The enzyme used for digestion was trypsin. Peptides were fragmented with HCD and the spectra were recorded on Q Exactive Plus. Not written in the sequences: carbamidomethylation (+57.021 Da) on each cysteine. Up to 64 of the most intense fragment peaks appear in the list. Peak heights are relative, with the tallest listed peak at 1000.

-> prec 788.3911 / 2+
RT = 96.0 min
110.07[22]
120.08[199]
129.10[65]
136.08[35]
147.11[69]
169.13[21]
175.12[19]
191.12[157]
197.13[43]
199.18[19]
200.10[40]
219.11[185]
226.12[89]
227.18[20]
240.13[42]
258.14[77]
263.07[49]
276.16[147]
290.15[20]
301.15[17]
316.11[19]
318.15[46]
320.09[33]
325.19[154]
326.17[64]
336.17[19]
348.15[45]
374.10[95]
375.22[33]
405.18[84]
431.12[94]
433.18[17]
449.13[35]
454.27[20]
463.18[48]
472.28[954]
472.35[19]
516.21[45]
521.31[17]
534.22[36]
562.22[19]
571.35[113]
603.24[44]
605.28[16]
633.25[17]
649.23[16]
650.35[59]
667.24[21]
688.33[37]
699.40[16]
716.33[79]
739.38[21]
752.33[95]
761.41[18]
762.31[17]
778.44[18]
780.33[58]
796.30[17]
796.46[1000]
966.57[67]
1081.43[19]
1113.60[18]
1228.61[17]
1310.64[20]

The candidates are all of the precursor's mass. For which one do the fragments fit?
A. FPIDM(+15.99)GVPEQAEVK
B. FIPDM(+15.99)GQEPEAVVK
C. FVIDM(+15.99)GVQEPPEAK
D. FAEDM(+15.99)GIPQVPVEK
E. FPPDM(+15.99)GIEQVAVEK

Answer: D
Matched b and y ion counts: 2 for A, 1 for B, 1 for C, 15 for D and 3 for E.

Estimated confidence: 0.99
Labelled peaks:
120.08 → imm(F)
129.10 → y1-H2O
147.11 → y1
169.13 → internal-VP-CO
191.12 → a2
197.13 → internal-VP
219.11 → b2
226.12 → internal-PQ
258.14 → y2-H2O
263.07 → internal-DM(+15.99)
276.16 → y2
316.11 → internal-AED
318.15 → internal-M(+15.99)GI
320.09 → internal-DM(+15.99)G
325.19 → internal-PQV
326.17 → internal-PVE
348.15 → b3
375.22 → y3
433.18 → internal-DM(+15.99)GI
449.13 → internal-EDM(+15.99)G
454.27 → y4-H2O
463.18 → b4
472.28 → y4
521.31 → internal-PQVPV
571.35 → y5
603.24 → b6-CH4SO
649.23 → b6-H2O
650.35 → internal-PQVPVE
667.24 → b6
699.40 → y6
716.33 → b7-CH4SO
752.33 → a7
762.31 → b7-H2O
778.44 → y7-H2O
780.33 → b7
796.46 → y7
966.57 → y9
1113.60 → y10
1228.61 → y11